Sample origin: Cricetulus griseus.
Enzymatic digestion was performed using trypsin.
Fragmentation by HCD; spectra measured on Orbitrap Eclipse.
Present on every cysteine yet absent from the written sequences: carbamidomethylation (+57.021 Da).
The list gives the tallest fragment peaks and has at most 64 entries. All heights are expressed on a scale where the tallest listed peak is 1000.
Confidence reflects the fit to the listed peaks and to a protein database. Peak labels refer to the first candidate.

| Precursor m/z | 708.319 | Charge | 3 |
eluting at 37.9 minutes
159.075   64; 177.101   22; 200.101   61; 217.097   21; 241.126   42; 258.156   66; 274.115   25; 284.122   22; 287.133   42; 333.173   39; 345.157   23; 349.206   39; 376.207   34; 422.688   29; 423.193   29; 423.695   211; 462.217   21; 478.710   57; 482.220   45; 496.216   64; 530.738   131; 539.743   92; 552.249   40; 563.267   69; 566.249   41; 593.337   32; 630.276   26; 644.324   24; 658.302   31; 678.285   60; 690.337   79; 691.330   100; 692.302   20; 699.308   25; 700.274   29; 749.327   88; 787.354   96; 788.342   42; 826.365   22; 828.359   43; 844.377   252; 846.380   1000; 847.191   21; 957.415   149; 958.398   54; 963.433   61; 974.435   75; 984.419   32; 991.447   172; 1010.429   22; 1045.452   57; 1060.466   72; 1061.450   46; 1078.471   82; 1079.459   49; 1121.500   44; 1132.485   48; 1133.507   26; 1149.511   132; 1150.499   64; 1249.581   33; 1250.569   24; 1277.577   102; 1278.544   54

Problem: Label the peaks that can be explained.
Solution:
333.173 y3
462.217 y4
563.267 y5
678.285 y6
749.327 y7
846.380 y8
423.695 y8++
974.435 y9
258.156 b2
787.354 b7
844.377 b8
422.688 b8++
991.447 b9
1078.471 b10
539.743 b10++
1149.511 b11
1277.577 b12
828.359 y8-H2O
957.415 y9-NH3
478.710 y9-H2O++
241.126 b2-NH3
826.365 b8-H2O
1060.466 b10-H2O
1061.450 b10-NH3
530.738 b10-H2O++
1132.485 b11-NH3
566.249 b11-H2O++
630.276 b12-H2O++
1249.581 a12
159.075 int SA
200.101 int AQ
284.122 int PAD
287.133 int SAQ
423.193 b8++ iso1

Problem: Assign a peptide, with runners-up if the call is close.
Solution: TRPESSEGFSAQPADTEGEK
Chance of being right: 99%